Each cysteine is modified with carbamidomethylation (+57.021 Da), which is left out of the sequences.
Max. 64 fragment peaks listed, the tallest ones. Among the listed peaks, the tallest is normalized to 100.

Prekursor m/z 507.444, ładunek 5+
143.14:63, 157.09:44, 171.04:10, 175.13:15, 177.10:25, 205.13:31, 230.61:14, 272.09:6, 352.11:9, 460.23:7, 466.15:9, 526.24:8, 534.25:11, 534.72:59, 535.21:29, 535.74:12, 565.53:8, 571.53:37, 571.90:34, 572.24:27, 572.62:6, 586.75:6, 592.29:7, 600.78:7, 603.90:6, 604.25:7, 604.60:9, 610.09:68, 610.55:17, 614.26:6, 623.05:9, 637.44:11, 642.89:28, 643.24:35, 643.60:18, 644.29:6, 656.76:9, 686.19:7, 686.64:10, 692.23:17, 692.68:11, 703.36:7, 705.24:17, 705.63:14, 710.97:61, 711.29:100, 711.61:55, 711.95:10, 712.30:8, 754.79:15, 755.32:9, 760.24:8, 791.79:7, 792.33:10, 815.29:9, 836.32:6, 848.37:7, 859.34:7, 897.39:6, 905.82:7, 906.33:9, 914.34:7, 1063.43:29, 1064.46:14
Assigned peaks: a2 = 143.14; y1-H2O = 157.09; b2 = 171.04; y1 = 175.13; y3++ or b5++ = 230.61; b3 = 272.09; y5++ = 352.11; y7++ = 466.15; y12+++ = 534.25; y8++ = 534.72; y13+++ = 571.90; y9++ = 592.29; y14+++ = 610.09; y15+++ = 643.24; y10++ = 656.76; y16+++ or b18+++ = 692.23; y5 = 703.36; y17+++ = 711.29; y18+++ = 754.79; y6-NH3 = 815.29
Top candidate: GITMGFVDLMREDHVEQDRER (firm, 99%)
Elemental formula: C105H169N33O36S2
Explained intensity: 46%
Bonds covered: 13 of 20
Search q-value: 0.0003
Neutral mass: 2532.184 Da
Residues whose order the peaks leave open: G1-I2, G5-F6, M10-R11, V15-E16, Q17-E20

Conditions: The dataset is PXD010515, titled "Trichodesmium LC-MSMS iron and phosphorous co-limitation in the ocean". The origin of the sample is Trichodesmium erythraeum IMS101. Proteins extracted, embedded in polyacrylamide tube gel, reduced, alkylated, trypsin digested, peptides extracted; label-free LC-MS/MS on Orbitrap Fusion. Sample details: strain: IMS101. Enzymatic digestion was performed using trypsin. Tandem mass spectra were obtained on Orbitrap Fusion. Fragment m/z values are accurate only to about 0.5.